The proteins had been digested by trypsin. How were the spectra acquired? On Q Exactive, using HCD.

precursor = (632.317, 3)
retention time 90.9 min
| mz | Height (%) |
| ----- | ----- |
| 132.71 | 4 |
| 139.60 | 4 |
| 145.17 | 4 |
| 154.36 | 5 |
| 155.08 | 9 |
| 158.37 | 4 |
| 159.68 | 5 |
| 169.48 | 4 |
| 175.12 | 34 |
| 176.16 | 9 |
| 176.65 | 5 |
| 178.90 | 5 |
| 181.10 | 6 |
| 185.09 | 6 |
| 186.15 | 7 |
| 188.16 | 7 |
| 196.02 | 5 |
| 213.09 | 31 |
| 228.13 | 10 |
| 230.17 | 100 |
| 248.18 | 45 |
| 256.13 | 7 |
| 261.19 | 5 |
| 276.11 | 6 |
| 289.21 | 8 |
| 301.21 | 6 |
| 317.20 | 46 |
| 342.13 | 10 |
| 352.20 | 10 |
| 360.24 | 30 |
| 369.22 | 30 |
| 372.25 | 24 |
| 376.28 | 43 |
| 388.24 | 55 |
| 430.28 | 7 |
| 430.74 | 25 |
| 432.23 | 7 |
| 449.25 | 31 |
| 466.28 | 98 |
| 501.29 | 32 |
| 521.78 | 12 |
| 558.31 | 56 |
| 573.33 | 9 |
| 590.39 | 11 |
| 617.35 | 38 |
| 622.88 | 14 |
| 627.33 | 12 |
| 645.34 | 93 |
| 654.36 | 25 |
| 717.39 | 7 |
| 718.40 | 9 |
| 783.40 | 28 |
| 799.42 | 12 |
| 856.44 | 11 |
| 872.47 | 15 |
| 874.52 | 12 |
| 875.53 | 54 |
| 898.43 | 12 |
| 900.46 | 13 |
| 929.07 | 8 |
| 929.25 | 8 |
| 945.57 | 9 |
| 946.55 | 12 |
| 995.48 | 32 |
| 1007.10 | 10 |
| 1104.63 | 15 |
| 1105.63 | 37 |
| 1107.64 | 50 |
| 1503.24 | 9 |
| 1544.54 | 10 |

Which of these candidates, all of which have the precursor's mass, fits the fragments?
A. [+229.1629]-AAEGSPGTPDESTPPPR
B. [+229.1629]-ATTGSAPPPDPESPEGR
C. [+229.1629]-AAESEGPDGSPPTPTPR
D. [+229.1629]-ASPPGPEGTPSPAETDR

It is A, [+229.1629]-AAEGSPGTPDESTPPPR. Series b and y, matched ions: 14 for A, 4 for B, 4 for C and 3 for D.

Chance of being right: 0.99
Assignments: 230.17 (whole tag) | 466.28 (y4+) | 645.34 (b5+) | 558.31 (b4+) | 617.35 (a5+) | 175.12 (y1+) | 501.29 (b3+) | 995.48 (y9+) | 449.25 (y4-NH3+) | 369.22 (y3+) | 783.40 (y7+) | 654.36 (y6+) | 372.25 (b2+) | 872.47 (a8+) | 900.46 (b8+) | 898.43 (y8+) | 627.33 (b5-H2O+) | 799.42 (b7+) | 342.13 (int(PDE)) | 352.20 (y3-NH3+) | 256.13 (int(PGT)) | 301.21 (b1+)